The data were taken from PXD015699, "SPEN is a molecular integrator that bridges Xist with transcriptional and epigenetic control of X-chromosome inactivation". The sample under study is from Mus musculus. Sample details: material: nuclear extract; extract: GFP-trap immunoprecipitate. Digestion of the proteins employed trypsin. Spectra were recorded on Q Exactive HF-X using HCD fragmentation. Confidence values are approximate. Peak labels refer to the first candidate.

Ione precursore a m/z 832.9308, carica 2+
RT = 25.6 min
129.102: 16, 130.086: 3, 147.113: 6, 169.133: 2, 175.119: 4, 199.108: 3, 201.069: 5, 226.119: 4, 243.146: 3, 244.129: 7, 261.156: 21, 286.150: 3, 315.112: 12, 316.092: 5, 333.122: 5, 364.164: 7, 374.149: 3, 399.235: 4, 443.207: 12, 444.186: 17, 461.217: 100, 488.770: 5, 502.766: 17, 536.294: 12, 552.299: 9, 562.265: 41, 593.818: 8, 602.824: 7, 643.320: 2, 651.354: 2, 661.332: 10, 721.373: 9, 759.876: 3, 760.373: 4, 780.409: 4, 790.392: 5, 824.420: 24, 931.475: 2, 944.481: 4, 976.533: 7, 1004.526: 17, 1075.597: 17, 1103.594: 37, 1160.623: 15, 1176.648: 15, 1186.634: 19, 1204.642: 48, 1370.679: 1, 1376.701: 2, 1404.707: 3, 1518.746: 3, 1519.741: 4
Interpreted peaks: 147.11 y(1) +K | 261.16 y(2) +N | 364.16 y(3) +C | 461.22 y(4) +P | 562.27 y(5) +T | 661.33 y(6) +V | 944.48 y(9) +SPV | 286.15 b(2) +RE | 399.24 b(3) +L | 536.29 b(4) +H | 721.37 b(6) +GQ | 1004.53 b(9) +SPV | 502.77 b(9)²⁺ | 1103.59 b(10) +V | 552.30 b(10)²⁺ | 1204.64 b(11) +T | 602.82 b(11)²⁺ | 651.35 b(12)²⁺ +P | 1404.71 b(13) +C | 1518.75 b(14) +N | 759.88 b(14)²⁺ | 129.10 y(1)-H2O | 130.09 y(1)-NH3 | 243.15 y(2)-H2O | 244.13 y(2)-NH3 | 443.21 y(4)-H2O | 444.19 y(4)-NH3 | 643.32 y(6)-H2O | 790.39 b(7)-H2O | 1186.63 b(11)-H2O | 593.82 b(11)-H2O²⁺ | 976.53 a(9) | 1075.60 a(10) | 1176.65 a(11) | 1376.70 a(13) | 824.42 prec-NH3²⁺ | 199.11 internal TP | 201.07 internal PC | 315.11 internal PCN | 760.37 b(14)²⁺ M+1 | 1519.74 b(14) M+1
Best hit: RELHGQSPVVTPCNK, high
Modified residues: none; Molecular formula: C70H117N23O22S; Precursor error: +0.4 ppm; Share of listed intensity explained: 91%; Backbone bonds with an ion: 10 of 14; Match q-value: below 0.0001; From protein: Cleavage and polyadenylation specificity factor subunit 6 (Cpsf6, Q6NVF9); Residues: 147-161; Protein's organism: Mus musculus; Order not fixed by the main ion series: R1-E2, G5-Q6, S7-V9